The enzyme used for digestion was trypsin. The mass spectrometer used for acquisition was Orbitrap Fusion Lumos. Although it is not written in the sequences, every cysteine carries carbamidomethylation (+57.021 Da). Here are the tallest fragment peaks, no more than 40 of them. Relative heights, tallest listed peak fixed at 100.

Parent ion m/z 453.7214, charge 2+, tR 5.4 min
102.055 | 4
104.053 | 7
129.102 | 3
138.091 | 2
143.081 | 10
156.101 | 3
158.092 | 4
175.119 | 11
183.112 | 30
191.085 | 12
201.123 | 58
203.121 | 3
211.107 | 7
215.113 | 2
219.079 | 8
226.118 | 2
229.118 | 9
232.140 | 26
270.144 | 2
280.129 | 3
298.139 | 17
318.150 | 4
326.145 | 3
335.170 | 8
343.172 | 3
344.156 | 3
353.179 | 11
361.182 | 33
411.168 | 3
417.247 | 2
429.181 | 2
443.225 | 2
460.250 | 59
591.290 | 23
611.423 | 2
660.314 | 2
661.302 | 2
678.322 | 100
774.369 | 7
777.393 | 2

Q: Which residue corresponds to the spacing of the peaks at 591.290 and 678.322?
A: The match is serine (S): gap 87.032, residue mass 87.032.

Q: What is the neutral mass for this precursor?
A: First m/z − 1.00728, then × 2: 905.428 Da.

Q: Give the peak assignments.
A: 102.055: a1; 104.053: immonium M; 158.092: y1-NH3; 175.119: y1; 191.085: internal SM-CO; 201.123: a2; 211.107: b2-H2O; 215.113: y2-NH3; 219.079: internal SM; 229.118: b2; 232.140: y2; 298.139: b3-H2O; 343.172: y3-H2O; 344.156: y3-NH3; 361.182: y3; 429.181: b4-H2O; 443.225: y4-NH3; 460.250: y4; 591.290: y5; 660.314: y6-H2O; 661.302: y6-NH3; 678.322: y6; 777.393: y7

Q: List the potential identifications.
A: EVSMVEGR (firm)

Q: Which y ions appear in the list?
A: y1, y2, y3, y4, y5, y6 and y7.

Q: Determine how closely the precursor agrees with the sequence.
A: By calculation the m/z is 453.7211, which means an error of +0.6 ppm.